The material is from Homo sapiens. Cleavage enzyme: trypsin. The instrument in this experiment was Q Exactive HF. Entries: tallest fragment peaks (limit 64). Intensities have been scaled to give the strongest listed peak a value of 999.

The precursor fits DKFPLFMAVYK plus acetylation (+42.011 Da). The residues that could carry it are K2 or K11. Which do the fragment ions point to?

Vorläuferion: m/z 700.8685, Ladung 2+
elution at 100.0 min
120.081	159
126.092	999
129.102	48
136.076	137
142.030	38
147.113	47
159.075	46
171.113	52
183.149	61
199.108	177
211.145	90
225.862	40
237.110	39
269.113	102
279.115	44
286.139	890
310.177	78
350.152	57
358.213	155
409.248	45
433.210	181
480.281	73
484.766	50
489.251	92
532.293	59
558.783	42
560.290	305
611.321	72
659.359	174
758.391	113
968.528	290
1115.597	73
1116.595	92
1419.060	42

The modification sits at K2, so the peptide is DK[+42.0106]FPLFMAVYK. b2 at 286.139, b3 at 433.210 and y8 at 968.528 can be explained by K2 but not by K11.

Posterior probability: 0.99
Peak identities: 120.081 imm(F), 126.092 imm(K(ac)-NH3), 129.102 y1-H2O, 136.076 imm(Y), 147.113 y1, 171.113 int. AV, 183.149 int. PL-CO, 211.145 int. PL, 269.113 b2-NH3, 279.115 int. FM, 286.139 b2, 310.177 y2, 350.152 int. FMA, 358.213 int. FPL, 409.248 y3, 433.210 b3, 480.281 y4, 484.766 y8++, 489.251 int. PLFM, 560.290 int. PLFMA, 611.321 y5, 659.359 int. PLFMAV, 758.391 y6, 968.528 y8, 1115.597 y9, 1116.595 y9 13C